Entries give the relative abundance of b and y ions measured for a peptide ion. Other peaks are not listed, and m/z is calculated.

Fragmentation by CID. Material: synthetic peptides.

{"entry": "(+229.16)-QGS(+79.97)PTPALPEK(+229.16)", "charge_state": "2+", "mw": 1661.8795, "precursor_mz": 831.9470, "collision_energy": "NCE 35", "ions": [[358.229, 10, "b1"], [376.276, 25, "y1"], [415.250, 6, "b2"], [505.318, 2, "y2"], [582.249, 4, "b3"], [602.371, 61, "y3"], [715.455, 12, "y4"], [780.349, 3, "b5"], [786.492, 4, "y5"], [883.545, 39, "y6"], [948.439, 6, "b7"], [984.593, 1, "y7"], [1061.523, 21, "b8"], [1081.646, 100, "y8"], [1158.576, 2, "b9"], [1287.618, 9, "b10"], [1305.665, 6, "y10"]]}

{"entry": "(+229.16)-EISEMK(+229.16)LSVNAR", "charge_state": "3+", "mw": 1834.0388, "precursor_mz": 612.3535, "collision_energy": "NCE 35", "ions": [[175.119, 3, "y1"], [230.137, 33, "y4++"], [246.156, 4, "y2"], [330.195, 2, "y6++"], [359.213, 25, "b1"], [360.199, 7, "y3"], [459.267, 8, "y4"], [472.297, 16, "b2"], [508.824, 12, "y7++"], [546.299, 20, "y5"], [559.329, 14, "b3"], [574.345, 93, "y8++"], [588.839, 77, "b6++"], [638.866, 12, "y9++"], [645.381, 34, "b7++"], [659.383, 18, "y6"], [682.382, 42, "y10++"], [688.371, 72, "b4"], [738.924, 85, "y11++"], [795.452, 100, "b10++"], [819.412, 10, "b5"], [830.971, 92, "b11++"], [1016.641, 3, "y7"], [1147.682, 1, "y8"], [1363.756, 1, "y10"]]}

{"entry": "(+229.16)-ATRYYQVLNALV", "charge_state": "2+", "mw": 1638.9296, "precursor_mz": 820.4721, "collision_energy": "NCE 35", "ions": [[301.207, 3, "b1"], [302.207, 2, "y3"], [416.250, 2, "y4"], [506.774, 3, "b6++"], [529.334, 1, "y5"], [556.309, 7, "b7++"], [558.356, 2, "b3"], [612.851, 17, "b8++"], [619.848, 2, "y10++"], [628.403, 2, "y6"], [670.372, 53, "y11++"], [705.391, 100, "b10++"], [721.419, 7, "b4"], [756.461, 11, "y7"], [761.933, 85, "b11++"], [884.483, 3, "b5"], [919.525, 1, "y8"], [1012.541, 3, "b6"], [1082.588, 1, "y9"], [1111.610, 7, "b7"], [1224.694, 6, "b8"], [1238.689, 1, "y10"], [1338.737, 6, "b9"], [1339.737, 4, "y11"], [1409.774, 4, "b10"]]}

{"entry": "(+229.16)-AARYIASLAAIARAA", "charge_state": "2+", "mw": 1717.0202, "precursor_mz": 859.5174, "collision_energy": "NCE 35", "ions": [[301.207, 4, "b1"], [372.244, 3, "b2"], [388.230, 1, "y4"], [501.314, 2, "y5"], [514.317, 2, "y11++"], [528.346, 3, "b3"], [538.327, 4, "b8++"], [572.352, 3, "y6"], [573.845, 11, "b9++"], [595.848, 6, "y12++"], [609.364, 24, "b10++"], [643.389, 4, "y7"], [665.906, 20, "b11++"], [673.899, 8, "y13++"], [691.409, 2, "b4"], [701.424, 31, "b12++"], [709.417, 3, "y14++"], [756.473, 7, "y8"], [779.475, 43, "b13++"], [804.493, 4, "b5"], [814.994, 100, "b14++"], [843.505, 7, "y9"], [875.530, 2, "b6"], [914.542, 7, "y10"], [962.562, 2, "b7"], [1027.626, 7, "y11"], [1075.646, 2, "b8"], [1146.683, 7, "b9"], [1190.689, 12, "y12"], [1217.720, 8, "b10"], [1330.804, 6, "b11"], [1401.842, 4, "b12"], [1417.827, 1, "y14"]]}

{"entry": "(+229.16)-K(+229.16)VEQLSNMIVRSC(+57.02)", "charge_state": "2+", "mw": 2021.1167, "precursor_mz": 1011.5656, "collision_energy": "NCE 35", "ions": [[422.182, 1, "y3"], [521.250, 1, "y4"], [572.361, 3, "b6++"], [587.428, 45, "b1"], [629.382, 13, "b7++"], [634.334, 1, "y5"], [686.497, 9, "b2"], [694.902, 18, "b8++"], [751.444, 10, "b9++"], [765.375, 5, "y6"], [800.978, 4, "b10++"], [815.539, 13, "b3"], [879.029, 10, "b11++"], [879.418, 8, "y7"], [922.545, 100, "b12++"], [943.598, 8, "b4"], [966.450, 19, "y8"], [1056.682, 4, "b5"], [1079.534, 4, "y9"], [1143.714, 3, "b6"], [1207.592, 9, "y10"], [1257.757, 8, "b7"], [1336.635, 6, "y11"], [1388.797, 4, "b8"], [1435.703, 19, "y12"], [1501.881, 4, "b9"], [1600.950, 3, "b10"]]}

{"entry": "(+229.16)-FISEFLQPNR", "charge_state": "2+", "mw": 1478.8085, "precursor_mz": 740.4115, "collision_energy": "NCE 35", "ions": [[377.239, 100, "b1"], [386.215, 61, "y3"], [387.716, 6, "y6++"], [490.323, 56, "b2"], [514.273, 13, "y4"], [577.355, 21, "b3"], [627.357, 24, "y5"], [706.397, 70, "b4"], [774.426, 66, "y6"], [853.466, 48, "b5"], [903.468, 17, "y7"], [966.550, 34, "b6"], [990.500, 66, "y8"], [1094.608, 48, "b7"], [1103.584, 25, "y9"], [1305.704, 7, "b9"]]}

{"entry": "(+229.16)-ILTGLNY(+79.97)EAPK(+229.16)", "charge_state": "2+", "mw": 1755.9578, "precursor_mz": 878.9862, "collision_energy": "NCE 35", "ions": [[343.254, 27, "b1"], [376.276, 54, "y1"], [456.338, 30, "b2"], [473.328, 100, "y2"], [544.366, 27, "y3"], [557.386, 27, "b3"], [614.407, 16, "b4"], [651.321, 3, "y9++"], [673.408, 10, "y4"], [727.492, 21, "b5"], [841.534, 14, "b6"], [916.438, 8, "y5"], [1030.481, 24, "y6"], [1084.564, 6, "b7"], [1143.565, 9, "y7"], [1200.586, 39, "y8"], [1213.607, 35, "b8"], [1284.644, 90, "b9"], [1301.634, 30, "y9"], [1381.697, 35, "b10"], [1414.718, 25, "y10"]]}

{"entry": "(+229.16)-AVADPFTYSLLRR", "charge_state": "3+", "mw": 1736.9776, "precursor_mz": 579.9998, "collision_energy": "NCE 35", "ions": [[175.119, 7, "y1"], [301.207, 9, "b1"], [331.220, 1, "y2"], [400.276, 7, "b2"], [404.245, 3, "y6++"], [444.304, 4, "y3"], [454.769, 8, "y7++"], [471.313, 8, "b3"], [528.303, 6, "y8++"], [557.388, 7, "y4"], [586.340, 100, "b4"], [644.420, 3, "y5"], [683.393, 2, "b5"], [719.396, 5, "y12++"], [782.440, 12, "b12++"], [807.484, 3, "y6"], [830.461, 3, "b6"], [908.531, 2, "y7"], [931.509, 1, "b7"]]}

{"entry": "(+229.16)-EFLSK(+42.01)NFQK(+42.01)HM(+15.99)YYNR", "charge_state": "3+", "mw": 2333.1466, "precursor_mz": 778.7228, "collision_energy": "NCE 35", "ions": [[289.162, 9, "y2"], [308.148, 5, "y4++"], [359.213, 21, "b1"], [381.666, 3, "y5++"], [438.755, 2, "b5++"], [450.195, 31, "y6++"], [452.225, 42, "y3"], [495.777, 5, "b6++"], [506.281, 30, "b2"], [535.248, 21, "y7++"], [569.311, 62, "b7++"], [599.277, 6, "y8++"], [615.289, 91, "y4"], [619.365, 68, "b3"], [633.340, 18, "b8++"], [672.811, 38, "y9++"], [706.397, 52, "b4"], [718.393, 100, "b9++"], [729.833, 35, "y10++"], [762.324, 95, "y5"], [786.922, 70, "b10++"], [814.886, 11, "y11++"], [858.402, 30, "y12++"], [860.440, 78, "b11++"], [876.503, 50, "b5"], [899.383, 94, "y6"], [914.944, 6, "y13++"], [941.972, 58, "b12++"], [988.478, 20, "y14++"], [990.546, 82, "b6"], [1023.503, 32, "b13++"], [1069.488, 49, "y7"], [1080.525, 84, "b14++"], [1137.614, 36, "b7"], [1197.547, 29, "y8"], [1265.673, 37, "b8"], [1344.615, 8, "y9"], [1435.778, 40, "b9"], [1458.658, 2, "y10"], [1572.837, 1, "b10"]]}

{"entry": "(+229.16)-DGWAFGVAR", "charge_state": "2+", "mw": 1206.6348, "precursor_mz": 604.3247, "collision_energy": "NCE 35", "ions": [[175.119, 3, "y1"], [345.197, 63, "b1"], [402.219, 6, "b2"], [403.719, 2, "y7++"], [432.230, 3, "y8++"], [549.314, 5, "y5"], [588.298, 7, "b3"], [620.352, 6, "y6"], [659.335, 14, "b4"], [806.403, 11, "b5"], [863.425, 100, "b6"], [962.493, 13, "b7"], [1033.530, 10, "b8"]]}